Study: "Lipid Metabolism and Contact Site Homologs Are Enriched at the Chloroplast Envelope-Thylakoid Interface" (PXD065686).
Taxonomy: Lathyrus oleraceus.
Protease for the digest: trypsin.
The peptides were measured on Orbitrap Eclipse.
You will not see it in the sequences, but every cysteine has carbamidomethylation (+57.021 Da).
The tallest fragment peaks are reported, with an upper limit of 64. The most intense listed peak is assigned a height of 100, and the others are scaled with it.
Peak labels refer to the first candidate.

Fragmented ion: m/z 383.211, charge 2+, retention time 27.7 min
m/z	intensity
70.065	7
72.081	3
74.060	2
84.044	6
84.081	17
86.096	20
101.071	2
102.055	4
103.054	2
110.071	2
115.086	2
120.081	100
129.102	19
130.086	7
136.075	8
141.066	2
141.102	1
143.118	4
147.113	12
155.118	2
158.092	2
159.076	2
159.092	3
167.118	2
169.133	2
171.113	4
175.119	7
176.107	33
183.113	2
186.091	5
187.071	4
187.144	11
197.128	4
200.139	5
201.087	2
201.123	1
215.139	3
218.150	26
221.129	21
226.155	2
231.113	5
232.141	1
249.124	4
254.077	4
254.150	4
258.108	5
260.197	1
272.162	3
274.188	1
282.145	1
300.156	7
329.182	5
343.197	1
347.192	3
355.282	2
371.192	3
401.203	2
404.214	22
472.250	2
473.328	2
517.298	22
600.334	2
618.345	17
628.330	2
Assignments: y1 +K at 147.113 | y2 +A at 218.150 | y3 +E at 347.192 | y4 +G at 404.214 | y5 +L at 517.298 | y6 +T at 618.345 | b2 +FT at 249.124 | y1-H2O at 129.102 | y1-NH3 at 130.086 | y2-H2O at 200.139 | y2-NH3 at 201.123 | y3-H2O at 329.182 | y6-H2O at 600.334 | b2-H2O at 231.113 | a2 at 221.129 | int(LG-CO) at 143.118 | int(GE-CO) at 159.076 | int(LG) at 171.113 | int(GE) at 187.071 | int(TL-CO) at 187.144 | int(TL-H2O) at 197.128 | int(EA) at 201.087 | int(TL) at 215.139 | int(TLG-H2O) at 254.150 | int(GEA) at 258.108 | int(TLG) at 272.162 | int(LGE-H2O) at 282.145 | int(LGE) at 300.156 | int(LGEA) at 371.192 | int(TLGE) at 401.203 | Imm-T at 74.060 | Imm-E-H2O at 84.044 | Imm-K-NH3 at 84.081 | Imm-L/I at 86.096 | Imm-E at 102.055 | Imm-F at 120.081
Assignment: FTLGEAK (99%)
Chemical formula: C35H56N8O11
Calculated monoisotopic mass: 764.4069 Da
Intensity explained: 79%
Cleavages seen: 6 of 6
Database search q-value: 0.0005